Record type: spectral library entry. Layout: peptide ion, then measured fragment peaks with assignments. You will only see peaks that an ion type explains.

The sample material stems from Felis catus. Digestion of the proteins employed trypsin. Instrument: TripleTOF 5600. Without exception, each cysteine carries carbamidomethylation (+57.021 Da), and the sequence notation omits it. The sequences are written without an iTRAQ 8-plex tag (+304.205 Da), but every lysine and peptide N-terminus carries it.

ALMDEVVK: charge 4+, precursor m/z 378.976
104.056 10 immonium M
275.696 1 y2++
305.211 12 intact tag
348.247 7 a1
376.247 100 b1
451.311 61 y1
461.336 12 a2
489.328 48 b2
550.373 19 y2
592.382 2 a3
620.377 4 b3
649.441 1 y3
735.395 25 b4
836.446 2 a5
864.431 7 b5
Conf.: 99%

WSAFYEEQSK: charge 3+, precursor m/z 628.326
136.079 100 immonium Y
159.093 9 immonium W
305.213 30 intact tag
451.313 63 y1
463.301 13 a1
491.296 26 b1
520.330 5 y2-H2O
538.346 46 y2
560.322 16 b2-H2O
578.328 14 b2
621.357 10 a3
631.339 28 b3-H2O
648.394 7 y3-H2O
649.367 78 b3
666.396 7 y3
768.431 15 a4
778.433 5 b4-H2O
795.446 7 y4
796.422 63 b4
924.508 5 y5
931.490 8 a5
959.480 18 b5
1088.530 9 b6
Conf.: 99%